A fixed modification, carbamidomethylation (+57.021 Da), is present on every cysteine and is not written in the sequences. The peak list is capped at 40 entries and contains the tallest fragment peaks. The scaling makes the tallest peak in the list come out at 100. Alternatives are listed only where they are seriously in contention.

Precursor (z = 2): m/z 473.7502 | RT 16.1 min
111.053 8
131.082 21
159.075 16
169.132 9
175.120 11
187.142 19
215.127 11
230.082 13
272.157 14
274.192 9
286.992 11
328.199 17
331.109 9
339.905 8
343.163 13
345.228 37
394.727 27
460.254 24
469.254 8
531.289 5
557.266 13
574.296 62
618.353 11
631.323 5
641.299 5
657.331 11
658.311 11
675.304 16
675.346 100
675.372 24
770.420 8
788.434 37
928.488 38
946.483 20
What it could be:
* SALTNDLGR | 0.99
Molecular formula: C38H67N13O15
Precursor mass error: -2.2 ppm
Matched intensity: 61%
Order not shown by the fragments: S1-A2, L7-G8
Fragment annotation: a2 = 131.082; b2 = 159.075; y1 = 175.120; b3 = 272.157; y3-17 = 328.199; int. NDL = 343.163; y3 = 345.228; y4 = 460.254; y5-17 = 557.266; y5 = 574.296; y6-18 = 657.331; y6-17 = 658.311; y6 = 675.346; y7-18 = 770.420; y7 = 788.434

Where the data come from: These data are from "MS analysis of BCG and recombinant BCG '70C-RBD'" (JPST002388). Sauton medium cultures; culture filtrate and cell lysate separated by SDS-PAGE; 40 and 60 kDa bands excised, reduced, alkylated, in-gel trypsin digestion; nanoLC on TripleTOF 5600+ in data-dependent mode. Recorded for this sample: organism: Mycobacterium bovis BCG; medium: Sauton medium; extract: SDS-PAGE gel band, in-gel trypsin digest. Protease: trypsin. MS/MS acquired on TripleTOF 5600.